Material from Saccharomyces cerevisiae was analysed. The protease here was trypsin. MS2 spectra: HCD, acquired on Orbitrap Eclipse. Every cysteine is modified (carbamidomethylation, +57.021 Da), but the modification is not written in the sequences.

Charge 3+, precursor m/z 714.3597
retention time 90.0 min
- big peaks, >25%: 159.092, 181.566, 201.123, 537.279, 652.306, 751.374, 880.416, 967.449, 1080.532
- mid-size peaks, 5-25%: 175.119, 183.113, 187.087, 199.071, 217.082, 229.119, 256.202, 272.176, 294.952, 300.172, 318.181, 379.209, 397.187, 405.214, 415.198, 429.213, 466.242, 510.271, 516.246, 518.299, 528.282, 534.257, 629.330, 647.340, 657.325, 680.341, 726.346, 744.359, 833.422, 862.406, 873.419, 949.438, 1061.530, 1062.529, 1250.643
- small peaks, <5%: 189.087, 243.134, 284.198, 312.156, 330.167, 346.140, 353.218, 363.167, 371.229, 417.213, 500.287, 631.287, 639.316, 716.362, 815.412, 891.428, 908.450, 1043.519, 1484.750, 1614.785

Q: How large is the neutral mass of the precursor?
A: Neutral mass: 2140.057 Da; formula: (m/z − 1.00728) × 3.

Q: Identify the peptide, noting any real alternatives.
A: EVWLESFK[Acetyl]LSEVDASGFR
Match probability: 99%

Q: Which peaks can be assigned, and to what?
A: 175.119 [y1+], 379.209 [y3+], 466.242 [y4+], 537.279 [y5+], 652.306 [y6+], 751.374 [y7+], 880.416 [y8+], 967.449 [y9+], 1080.532 [y10+], 1250.643 [y11+], 1484.750 [y13+], 229.119 [b2+], 415.198 [b3+], 528.282 [b4+], 657.325 [b5+], 744.359 [b6+], 891.428 [b7+], 1061.530 [b8+], 862.406 [y8-H2O+], 949.438 [y9-H2O+], 1062.529 [y10-H2O+], 397.187 [b3-H2O+], 510.271 [b4-H2O+], 639.316 [b5-H2O+], 726.346 [b6-H2O+], 873.419 [b7-H2O+], 1043.519 [b8-H2O+], 201.123 [a2+], 500.287 [a4+], 629.330 [a5+], 716.362 [a6+], 189.087 [int(ES-CO)], 199.071 [int(ES-H2O)], 217.082 [int(ES)], 243.134 [int(LE)], 256.202 [int(K[Acetyl]L-CO)], 272.176 [int(WL-CO)], 284.198 [int(K[Acetyl]L)], 300.172 [int(WL)], 312.156 [int(LES-H2O)], 318.181 [int(FK[Acetyl])], 330.167 [int(LES)], 353.218 [int(K[Acetyl]LS-H2O)], 363.167 [int(ASGF)], 371.229 [int(K[Acetyl]LS)], 405.214 [int(SFK[Acetyl])], 429.213 [int(WLE)], 516.246 [int(WLES)], 518.299 [int(SFK[Acetyl]L)], 534.257 [int(ESFK[Acetyl])], 159.092 [imm. W]

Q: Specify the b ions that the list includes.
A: b2, b3, b4, b5, b6, b7 and b8.

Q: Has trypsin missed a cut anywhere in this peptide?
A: None were missed.